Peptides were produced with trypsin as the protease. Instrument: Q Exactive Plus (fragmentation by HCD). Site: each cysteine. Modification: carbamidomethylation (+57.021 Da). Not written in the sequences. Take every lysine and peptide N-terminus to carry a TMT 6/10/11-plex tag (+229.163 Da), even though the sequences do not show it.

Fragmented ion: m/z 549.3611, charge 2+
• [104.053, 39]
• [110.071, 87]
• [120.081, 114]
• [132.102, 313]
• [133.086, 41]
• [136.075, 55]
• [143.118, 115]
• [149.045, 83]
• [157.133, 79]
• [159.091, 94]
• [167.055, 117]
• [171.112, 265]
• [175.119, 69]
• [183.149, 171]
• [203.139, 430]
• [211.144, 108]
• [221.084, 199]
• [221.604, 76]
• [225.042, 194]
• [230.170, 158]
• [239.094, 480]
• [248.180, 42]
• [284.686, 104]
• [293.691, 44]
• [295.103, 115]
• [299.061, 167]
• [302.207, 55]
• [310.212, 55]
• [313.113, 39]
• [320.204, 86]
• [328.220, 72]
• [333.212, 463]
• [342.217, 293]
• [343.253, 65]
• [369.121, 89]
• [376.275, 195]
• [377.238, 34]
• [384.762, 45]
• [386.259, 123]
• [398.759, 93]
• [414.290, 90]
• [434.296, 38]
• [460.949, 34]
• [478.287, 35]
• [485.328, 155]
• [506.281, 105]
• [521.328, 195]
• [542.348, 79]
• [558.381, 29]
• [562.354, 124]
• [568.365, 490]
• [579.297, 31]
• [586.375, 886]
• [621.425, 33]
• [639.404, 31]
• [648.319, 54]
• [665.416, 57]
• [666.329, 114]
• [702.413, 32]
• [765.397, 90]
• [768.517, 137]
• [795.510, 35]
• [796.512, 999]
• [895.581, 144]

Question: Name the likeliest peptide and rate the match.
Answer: LAATPIVAL
Conf.: 0.99

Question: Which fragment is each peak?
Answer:
m/z 132.10: y1
m/z 203.14: y2
m/z 230.17: intact tag
m/z 302.21: y3
m/z 310.21: PIV internal
m/z 343.25: b1
m/z 414.29: b2
m/z 485.33: b3
m/z 558.38: a4
m/z 568.37: b4-H2O
m/z 586.38: b4
m/z 665.42: b5-H2O
m/z 768.52: a6
m/z 796.51: b6
m/z 895.58: b7

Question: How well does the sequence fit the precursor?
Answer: Compared with the calculated m/z (549.3602), the error amounts to +1.6 ppm.

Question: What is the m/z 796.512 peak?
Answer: m/z 796.512 is assigned as b6, that is, the first 6 residues (LAATPI), charge 1+.